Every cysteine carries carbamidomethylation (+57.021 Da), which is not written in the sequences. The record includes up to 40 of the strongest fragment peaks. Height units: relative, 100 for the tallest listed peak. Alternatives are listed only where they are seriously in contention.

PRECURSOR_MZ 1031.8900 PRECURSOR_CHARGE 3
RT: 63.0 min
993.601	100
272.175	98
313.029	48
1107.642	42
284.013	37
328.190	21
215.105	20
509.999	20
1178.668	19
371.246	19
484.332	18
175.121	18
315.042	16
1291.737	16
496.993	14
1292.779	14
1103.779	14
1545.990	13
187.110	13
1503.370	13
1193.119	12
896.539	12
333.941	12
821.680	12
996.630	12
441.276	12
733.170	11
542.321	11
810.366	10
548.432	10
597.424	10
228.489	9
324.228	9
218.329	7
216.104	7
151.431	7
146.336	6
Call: VILTSGCSQ[Deamidated]AIDLCLAVLANPGQNILVPR
Confidence: 65%
Other candidates: VILTSGCSQAIDLCLAVLANPGQNILVPR via the M+1 peak 25%
The 1 Da shift has two readings: isotope or deamidation.
From protein: Tyrosine aminotransferase (TAT, P17735)
Organism: Homo sapiens
Precursor neutral mass: 3092.648 Da
Peaks accounted for for the leading candidate: 175.121 y1, 272.175 y2, 371.246 y3, 484.332 y4, 597.424 y5, 896.539 y8, 993.601 y9, 1107.642 y10, 1178.668 y11

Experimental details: The specimen is from Homo sapiens. Spectra were acquired by HCD fragmentation.